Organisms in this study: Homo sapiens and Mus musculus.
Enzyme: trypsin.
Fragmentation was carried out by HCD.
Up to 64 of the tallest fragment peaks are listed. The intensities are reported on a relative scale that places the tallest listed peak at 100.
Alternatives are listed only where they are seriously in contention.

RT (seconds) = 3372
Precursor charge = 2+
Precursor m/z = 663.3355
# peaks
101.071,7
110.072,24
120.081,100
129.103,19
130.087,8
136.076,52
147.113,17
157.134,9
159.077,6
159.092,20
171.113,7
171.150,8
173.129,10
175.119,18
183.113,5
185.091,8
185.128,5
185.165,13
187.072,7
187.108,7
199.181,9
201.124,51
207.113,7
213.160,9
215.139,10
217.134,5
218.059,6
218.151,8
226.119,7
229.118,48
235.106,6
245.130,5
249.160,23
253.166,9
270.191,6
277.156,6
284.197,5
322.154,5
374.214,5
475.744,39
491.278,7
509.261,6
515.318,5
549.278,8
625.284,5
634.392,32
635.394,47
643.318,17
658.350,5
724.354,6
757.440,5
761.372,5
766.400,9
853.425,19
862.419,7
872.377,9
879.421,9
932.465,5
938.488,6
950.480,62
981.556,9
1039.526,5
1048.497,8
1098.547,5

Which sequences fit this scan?
DLFPSGSLSSSTK
Est. probability: 0.99

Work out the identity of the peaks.
Imm-F 120.081; y1-18 129.103; y1-17 130.087; y1 147.113; int. PS 185.091; a2 201.124; int. FP-28 217.134; b2 229.118; int. FP 245.130; y10(2+) 475.744; y5 509.261; y11(2+) 549.278; y8 766.400; y9 853.425; y10-18 932.465; y10 950.480